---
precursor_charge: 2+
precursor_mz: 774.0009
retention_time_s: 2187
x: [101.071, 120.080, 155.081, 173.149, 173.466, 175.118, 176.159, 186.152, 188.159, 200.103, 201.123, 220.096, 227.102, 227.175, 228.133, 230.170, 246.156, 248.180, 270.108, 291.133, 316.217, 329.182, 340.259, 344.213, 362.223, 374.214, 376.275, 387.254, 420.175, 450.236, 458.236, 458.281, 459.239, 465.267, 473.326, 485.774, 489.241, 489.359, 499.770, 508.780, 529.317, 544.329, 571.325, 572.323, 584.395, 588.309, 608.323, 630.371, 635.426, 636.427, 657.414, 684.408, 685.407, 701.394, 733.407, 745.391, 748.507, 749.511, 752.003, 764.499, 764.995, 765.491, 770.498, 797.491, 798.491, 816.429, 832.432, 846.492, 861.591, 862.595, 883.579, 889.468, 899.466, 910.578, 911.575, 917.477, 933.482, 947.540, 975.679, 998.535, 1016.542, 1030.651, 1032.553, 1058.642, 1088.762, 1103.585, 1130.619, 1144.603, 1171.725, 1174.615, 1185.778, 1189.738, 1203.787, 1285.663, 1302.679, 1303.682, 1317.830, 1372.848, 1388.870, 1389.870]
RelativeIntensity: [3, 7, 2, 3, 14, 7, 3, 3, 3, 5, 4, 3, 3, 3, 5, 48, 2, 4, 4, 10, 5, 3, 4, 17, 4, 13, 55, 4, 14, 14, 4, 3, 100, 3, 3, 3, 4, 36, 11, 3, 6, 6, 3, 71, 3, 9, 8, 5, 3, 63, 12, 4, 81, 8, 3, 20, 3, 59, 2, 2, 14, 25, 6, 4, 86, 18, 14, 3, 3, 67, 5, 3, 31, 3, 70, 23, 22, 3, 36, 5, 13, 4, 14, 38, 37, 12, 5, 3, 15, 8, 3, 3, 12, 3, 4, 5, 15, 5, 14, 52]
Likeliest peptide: [TMT6plex]-NDLILLFLK[TMT6plex]
Probability correct: 99%
Modifications: a TMT 6/10/11-plex tag on the N-terminus and a TMT 6/10/11-plex tag on K9 | Chemical formula: C69[13C]8H129N13[15N]2O17 | Error: -1.8 ppm | Share of listed intensity explained: 65% | Backbone bonds with an ion: 8 of 8 | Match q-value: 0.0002 | Source protein: ubiquitinyl hydrolase 1 (CTHT_0061210, G0SF90) | Protein positions: 753-761 | Neutral mass: 1545.987 Da | Residues the ladder does not order: none
Peak assignments:
120.080	imm. F
227.175	internal-LI
230.170	intact tag
316.217	a(1)
340.259	internal-LIL
344.213	b(1)
376.275	y(1)
459.239	b(2)
489.359	y(2)
544.329	a(3)
572.323	b(3)
636.427	y(3)
657.414	a(4)
685.407	b(4)
749.511	y(4)
764.995	parent-H2O++
765.491	parent-NH3++
770.498	a(5)
798.491	b(5)
862.595	y(5)
883.579	a(6)
911.575	b(6)
975.679	y(6)
1030.651	a(7)
1058.642	b(7)
1088.762	y(7)
1171.725	b(8)
1185.778	y(8)-H2O
1203.787	y(8)
Looks chimeric with: [TMT6plex]-LDATDATVQAAVTMLVDQAR (3+), giving y(1) 175.118, y(2) 246.156, y(3) 374.214, b(2) 458.281, y(4) 489.241, b(3) 529.317, y(5) 588.309, y(6) 701.394, b(5) 745.391, b(6) 816.429, y(7) 832.432, b(7) 917.477, y(8) 933.482, b(8) 1016.542, y(9) 1032.553, y(10) 1103.585, b(9) 1144.603, y(12) 1302.679

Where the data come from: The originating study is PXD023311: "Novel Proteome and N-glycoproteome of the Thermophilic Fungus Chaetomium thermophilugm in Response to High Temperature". Species: Thermochaetoides thermophila. Enzyme used for proteolysis: trypsin. Recorded with HCD fragmentation (instrument: Q Exactive Plus).